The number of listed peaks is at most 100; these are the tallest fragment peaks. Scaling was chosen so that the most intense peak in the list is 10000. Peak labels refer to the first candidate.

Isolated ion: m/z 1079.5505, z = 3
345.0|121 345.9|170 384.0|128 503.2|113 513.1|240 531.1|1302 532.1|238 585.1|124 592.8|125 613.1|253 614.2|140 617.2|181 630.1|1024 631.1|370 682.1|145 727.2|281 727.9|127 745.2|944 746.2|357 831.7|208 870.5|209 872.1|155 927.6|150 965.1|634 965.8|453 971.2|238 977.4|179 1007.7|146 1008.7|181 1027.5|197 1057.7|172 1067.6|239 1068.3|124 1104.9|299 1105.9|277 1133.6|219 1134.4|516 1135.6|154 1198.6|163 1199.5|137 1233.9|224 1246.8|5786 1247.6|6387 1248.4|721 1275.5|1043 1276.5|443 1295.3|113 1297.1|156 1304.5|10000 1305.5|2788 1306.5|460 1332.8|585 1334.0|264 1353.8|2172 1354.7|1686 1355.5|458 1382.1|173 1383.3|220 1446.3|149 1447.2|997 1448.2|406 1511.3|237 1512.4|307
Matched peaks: 1133.6 -> y23^2, 1246.8 -> y25^2, 1304.5 -> y26^2, 1353.8 -> y27^2, 1447.2 -> y28^2, 965.1 -> y28^3, 1511.3 -> y29^2, 531.1 -> b4, 630.1 -> b5, 745.2 -> b6, 971.2 -> b8, 1383.3 -> b12, 513.1 -> b4-H2O, 727.2 -> b6-H2O, 532.1 -> b4+i, 631.1 -> b5+i, 746.2 -> b6+i
Peptide: (cam)-GTEWVDPEDPTVIAENELLGAAAAIEAAAKK, probability 40%
Precursor neutral mass: 3235.630 Da

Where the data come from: Peptides were produced with trypsin as the protease. Fragmentation was carried out by CID. Low-resolution MS/MS; allow 0.5 m/z on fragment masses.